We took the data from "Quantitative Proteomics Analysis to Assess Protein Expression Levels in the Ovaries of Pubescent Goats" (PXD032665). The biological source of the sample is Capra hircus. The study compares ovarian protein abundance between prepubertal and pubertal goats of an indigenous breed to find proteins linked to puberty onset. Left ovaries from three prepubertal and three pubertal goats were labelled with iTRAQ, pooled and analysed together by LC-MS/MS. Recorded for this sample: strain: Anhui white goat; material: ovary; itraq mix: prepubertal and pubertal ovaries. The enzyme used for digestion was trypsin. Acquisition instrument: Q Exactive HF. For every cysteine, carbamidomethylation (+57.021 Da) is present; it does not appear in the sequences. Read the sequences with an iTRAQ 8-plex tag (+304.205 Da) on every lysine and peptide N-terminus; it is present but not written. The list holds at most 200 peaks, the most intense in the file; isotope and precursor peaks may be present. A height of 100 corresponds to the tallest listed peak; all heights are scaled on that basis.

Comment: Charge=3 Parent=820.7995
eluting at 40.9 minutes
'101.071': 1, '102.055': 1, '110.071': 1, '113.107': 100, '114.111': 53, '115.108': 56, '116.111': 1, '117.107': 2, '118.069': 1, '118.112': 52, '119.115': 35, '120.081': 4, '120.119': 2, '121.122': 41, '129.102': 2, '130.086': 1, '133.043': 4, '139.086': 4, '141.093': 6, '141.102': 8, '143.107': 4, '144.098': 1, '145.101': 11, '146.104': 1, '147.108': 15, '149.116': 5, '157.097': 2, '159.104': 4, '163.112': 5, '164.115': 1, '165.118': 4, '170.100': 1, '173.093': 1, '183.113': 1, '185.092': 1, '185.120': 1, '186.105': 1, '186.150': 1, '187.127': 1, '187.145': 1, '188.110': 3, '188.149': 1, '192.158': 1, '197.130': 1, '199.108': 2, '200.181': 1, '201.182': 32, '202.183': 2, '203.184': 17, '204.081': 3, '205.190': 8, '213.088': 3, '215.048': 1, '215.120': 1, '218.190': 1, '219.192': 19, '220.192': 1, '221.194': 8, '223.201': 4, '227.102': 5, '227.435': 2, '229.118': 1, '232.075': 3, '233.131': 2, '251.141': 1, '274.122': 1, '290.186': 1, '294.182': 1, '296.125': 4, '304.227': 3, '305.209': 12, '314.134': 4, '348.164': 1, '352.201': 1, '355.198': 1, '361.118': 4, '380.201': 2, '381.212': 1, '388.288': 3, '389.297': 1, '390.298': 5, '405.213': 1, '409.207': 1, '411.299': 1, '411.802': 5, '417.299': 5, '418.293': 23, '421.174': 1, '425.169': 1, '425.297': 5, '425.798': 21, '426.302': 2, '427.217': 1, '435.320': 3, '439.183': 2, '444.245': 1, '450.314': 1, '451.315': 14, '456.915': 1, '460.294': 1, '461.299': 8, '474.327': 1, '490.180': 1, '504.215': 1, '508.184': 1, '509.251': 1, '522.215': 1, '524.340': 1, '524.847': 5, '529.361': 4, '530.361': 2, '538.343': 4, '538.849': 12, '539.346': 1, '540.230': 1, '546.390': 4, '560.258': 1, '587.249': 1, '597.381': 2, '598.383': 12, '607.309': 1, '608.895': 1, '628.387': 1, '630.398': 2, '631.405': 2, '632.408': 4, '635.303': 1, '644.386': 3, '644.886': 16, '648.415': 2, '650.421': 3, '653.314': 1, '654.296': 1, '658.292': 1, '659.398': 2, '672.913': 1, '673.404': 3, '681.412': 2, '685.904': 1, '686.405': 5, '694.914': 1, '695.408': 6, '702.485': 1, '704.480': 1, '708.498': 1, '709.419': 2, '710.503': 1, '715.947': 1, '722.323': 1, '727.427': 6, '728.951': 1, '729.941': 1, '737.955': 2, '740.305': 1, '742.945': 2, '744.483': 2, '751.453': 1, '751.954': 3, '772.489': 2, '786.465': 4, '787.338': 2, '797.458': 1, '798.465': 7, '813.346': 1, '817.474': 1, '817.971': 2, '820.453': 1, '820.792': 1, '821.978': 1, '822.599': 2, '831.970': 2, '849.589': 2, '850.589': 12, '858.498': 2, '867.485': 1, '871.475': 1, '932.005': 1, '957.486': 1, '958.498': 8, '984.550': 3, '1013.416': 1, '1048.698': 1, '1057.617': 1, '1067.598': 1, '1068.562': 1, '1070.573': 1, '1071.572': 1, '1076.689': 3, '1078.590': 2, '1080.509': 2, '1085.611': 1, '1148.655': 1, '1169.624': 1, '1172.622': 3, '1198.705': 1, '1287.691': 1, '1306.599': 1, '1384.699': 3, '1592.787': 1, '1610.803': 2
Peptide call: LKPEPDTLCAEFK - 99%
Modifications: only the fixed ones
Formula: C90[13C]21H182N25[15N]3O31S
Calculated mass: 2459.3862 Da
Precursor error: -3.9 ppm
Matched intensity: 60%
Cleavages seen: 11 of 12
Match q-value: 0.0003
Assignments: y1 451.32, y2 598.38, y3 727.43, y4 798.47, y5 958.50, y7 1172.62, y9 1384.70, y11 1610.80, b1 418.29, b2 850.59, b2²⁺ 425.80, b3²⁺ 474.33, b4 1076.69, b4²⁺ 538.85, b6²⁺ 644.89, b7²⁺ 695.41, b8²⁺ 751.95, b9²⁺ 831.97, b10²⁺ 867.49, b11²⁺ 932.01, y3-H2O 709.42, y11-H2O 1592.79, b7-H2O²⁺ 686.41, b8-H2O²⁺ 742.95, a1 390.30, a2 822.60, a4 1048.70, int. PDT-H2O 296.13, int. PDT 314.13, int. CAE 361.12, int. PDTL 427.22, int. PEPD 439.18, int. CAEF 508.18, int. PEPDT 540.23, int. PDTLC 587.25, int. PEPDTL 653.31, int. KPE 659.40, imm(E) 102.06, imm(C(cam)) 133.04, whole tag 305.21, reporter ion 113.11, reporter ion 114.11, reporter ion 115.11, reporter ion 116.11, reporter ion 117.11, reporter ion 118.11, reporter ion 119.12, reporter ion 120.12, reporter ion 121.12, b2²⁺ 13C 426.30, b4²⁺ 13C 539.35